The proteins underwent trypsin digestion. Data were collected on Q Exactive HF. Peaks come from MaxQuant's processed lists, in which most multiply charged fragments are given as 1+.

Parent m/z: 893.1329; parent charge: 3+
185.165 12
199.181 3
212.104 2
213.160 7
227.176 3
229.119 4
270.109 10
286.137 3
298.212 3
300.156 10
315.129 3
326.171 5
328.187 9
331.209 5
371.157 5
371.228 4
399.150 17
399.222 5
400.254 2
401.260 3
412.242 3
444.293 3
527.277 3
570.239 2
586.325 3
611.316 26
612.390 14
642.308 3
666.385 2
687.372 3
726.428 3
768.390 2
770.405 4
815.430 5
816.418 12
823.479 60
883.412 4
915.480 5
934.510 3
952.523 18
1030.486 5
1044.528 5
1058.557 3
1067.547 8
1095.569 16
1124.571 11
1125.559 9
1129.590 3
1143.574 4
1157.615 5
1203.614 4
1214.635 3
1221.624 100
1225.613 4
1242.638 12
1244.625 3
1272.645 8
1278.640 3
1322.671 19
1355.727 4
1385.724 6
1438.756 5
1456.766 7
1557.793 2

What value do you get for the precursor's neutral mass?
Using (m/z − 1.00728) × 3, the mass is 2676.377 Da.

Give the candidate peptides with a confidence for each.
VLDAGADKPLDFLTPGDEPNPALGVR
Reliability: high

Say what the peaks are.
185.165	a2
212.104	int. PN
213.160	b2
229.119	int. LD
270.109	int. PGD
300.156	int. LDA
315.129	int. DAGA
326.171	int. PLD
328.187	b3
331.209	y3
371.157	int. TPGD
371.228	a4
399.150	int. PGDE
399.222	b4
412.242	y8^2
444.293	y4
527.277	b6
586.325	int. PLDFL
611.316	y12^2
612.390	y6
642.308	b7
687.372	int. PLDFLT
726.428	y7
770.405	b8
823.479	y8
934.510	y9-H2O
952.523	y9
1067.547	y10
1095.569	b11
1124.571	y11
1203.614	y12-H2O
1214.635	a12
1221.624	y12
1225.613	b12-NH3
1242.638	b12
1322.671	y13
1355.727	b13
1438.756	b14-H2O
1456.766	b14

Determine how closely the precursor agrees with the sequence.
Error +0.4 ppm vs. calculated m/z 893.1326.

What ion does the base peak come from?
The ion y12 accounts for m/z 1221.624: the last 12 residues (PGDEPNPALGVR), charge 1+.